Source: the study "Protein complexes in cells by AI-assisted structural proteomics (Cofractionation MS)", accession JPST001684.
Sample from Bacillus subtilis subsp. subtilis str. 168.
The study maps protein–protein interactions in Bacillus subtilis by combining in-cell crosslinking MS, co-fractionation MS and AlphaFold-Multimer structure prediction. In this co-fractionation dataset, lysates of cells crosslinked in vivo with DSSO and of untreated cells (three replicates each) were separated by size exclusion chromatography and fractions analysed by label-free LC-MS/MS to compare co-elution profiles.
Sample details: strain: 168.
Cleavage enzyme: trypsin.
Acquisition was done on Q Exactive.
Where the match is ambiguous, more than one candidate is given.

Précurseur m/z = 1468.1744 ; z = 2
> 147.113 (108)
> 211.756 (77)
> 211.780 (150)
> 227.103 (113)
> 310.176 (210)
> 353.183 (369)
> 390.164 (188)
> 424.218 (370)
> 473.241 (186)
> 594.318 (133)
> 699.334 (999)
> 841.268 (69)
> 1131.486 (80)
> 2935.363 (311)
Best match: [-17.0265]-QIQALGFSYDWDREINTTDPEYYK (strong, 90%)
Modifications: cyclisation to pyroglutamate on the N-terminus; Molecular formula: C134H187N31O44; Monoisotopic mass: 2934.3348 Da; Cleavages seen: 7 of 23; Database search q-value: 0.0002; Protein: Leucine--tRNA ligase (leuS, P36430); Residues: 110-133; Precursor neutral mass: 2934.334 Da
Peak annotations: 147.113 (y1), 227.103 (int. PE), 310.176 (y2), 353.183 (b3), 390.164 (int. PEY), 424.218 (b4), 473.241 (y3), 594.318 (b6), 699.334 (y5)